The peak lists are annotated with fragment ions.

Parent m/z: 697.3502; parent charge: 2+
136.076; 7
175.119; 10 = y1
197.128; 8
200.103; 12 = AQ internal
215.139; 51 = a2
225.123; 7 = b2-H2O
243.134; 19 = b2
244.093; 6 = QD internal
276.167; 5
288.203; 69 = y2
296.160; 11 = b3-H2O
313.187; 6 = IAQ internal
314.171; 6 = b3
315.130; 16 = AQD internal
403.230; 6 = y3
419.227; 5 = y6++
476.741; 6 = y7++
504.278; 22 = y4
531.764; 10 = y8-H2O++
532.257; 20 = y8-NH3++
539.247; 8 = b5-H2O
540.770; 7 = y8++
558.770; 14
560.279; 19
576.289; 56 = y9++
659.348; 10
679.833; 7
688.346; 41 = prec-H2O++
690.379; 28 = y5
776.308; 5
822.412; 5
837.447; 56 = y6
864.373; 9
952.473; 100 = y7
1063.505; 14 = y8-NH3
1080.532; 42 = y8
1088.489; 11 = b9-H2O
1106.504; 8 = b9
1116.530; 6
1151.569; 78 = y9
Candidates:
  EIAQDFK(cm)TDLR | 75%
  anything else | 25%

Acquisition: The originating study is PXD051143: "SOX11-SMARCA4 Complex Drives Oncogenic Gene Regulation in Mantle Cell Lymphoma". This one is from Homo sapiens. The sample: strain: JVM2; material: nuclear protein extract; genotype: BioID2-SOX11 fusion; treatment: doxycycline 0.1 ug/mL and biotin 50 uM; time: 24 h; extract: streptavidin pull-down of biotinylated proteins. Cleaved with trypsin. Mass spectrometer Orbitrap Fusion Lumos, fragmentation HCD.